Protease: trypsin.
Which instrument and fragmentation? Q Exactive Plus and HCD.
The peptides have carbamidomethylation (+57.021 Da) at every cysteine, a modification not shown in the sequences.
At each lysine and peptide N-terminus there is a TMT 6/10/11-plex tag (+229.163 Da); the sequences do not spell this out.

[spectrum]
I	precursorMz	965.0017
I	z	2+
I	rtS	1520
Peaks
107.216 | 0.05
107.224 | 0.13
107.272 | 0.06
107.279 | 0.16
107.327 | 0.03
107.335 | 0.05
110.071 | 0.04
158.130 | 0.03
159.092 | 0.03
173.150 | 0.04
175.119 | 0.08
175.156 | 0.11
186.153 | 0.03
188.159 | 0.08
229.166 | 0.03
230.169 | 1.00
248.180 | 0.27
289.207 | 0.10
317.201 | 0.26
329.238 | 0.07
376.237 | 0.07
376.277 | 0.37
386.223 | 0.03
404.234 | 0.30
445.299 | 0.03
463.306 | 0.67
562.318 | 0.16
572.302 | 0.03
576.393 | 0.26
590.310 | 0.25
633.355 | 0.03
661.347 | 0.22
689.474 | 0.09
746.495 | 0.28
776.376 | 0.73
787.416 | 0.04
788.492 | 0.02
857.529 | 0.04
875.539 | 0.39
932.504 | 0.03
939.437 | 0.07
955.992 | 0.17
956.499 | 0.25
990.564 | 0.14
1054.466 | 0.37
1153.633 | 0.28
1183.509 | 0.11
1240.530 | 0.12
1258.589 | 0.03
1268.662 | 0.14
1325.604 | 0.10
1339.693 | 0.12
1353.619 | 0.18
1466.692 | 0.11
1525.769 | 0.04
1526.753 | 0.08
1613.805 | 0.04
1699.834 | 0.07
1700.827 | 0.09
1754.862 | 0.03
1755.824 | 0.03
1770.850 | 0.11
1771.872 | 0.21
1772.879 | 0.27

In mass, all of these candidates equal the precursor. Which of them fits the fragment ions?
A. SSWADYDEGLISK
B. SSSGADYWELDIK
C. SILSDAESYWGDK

Choose A, SSWADYDEGLISK. Count of matched b and y ions: 22 for A, 5 for B and 2 for C.

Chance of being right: 99%
Ions assigned: whole tag = 230.169; b5+ = 776.376; y2+ = 463.306; y6+ = 875.539; y1+ = 376.277; b7+ = 1054.466; b2+ = 404.234; y8+ = 1153.633; y5+ = 746.495; y3+ = 576.393; b1+ = 317.201; b3+ = 590.310; prec-H2O++ isotope = 956.499; b4+ = 661.347; b10+ = 1353.619; prec-H2O++ = 955.992; a3+ = 562.318; y9+ = 1268.662; y7+ = 990.564; b9+ = 1240.530; y10+ = 1339.693; b11+ = 1466.692; b8+ = 1183.509; a1+ = 289.207; y4+ = 689.474; b6+ = 939.437; a2+ = 376.237; y6-H2O+ = 857.529; y11+ = 1525.769; a4+ = 633.355; b2-H2O+ = 386.223; imm. W = 159.092; y2-H2O+ = 445.299; b3-H2O+ = 572.302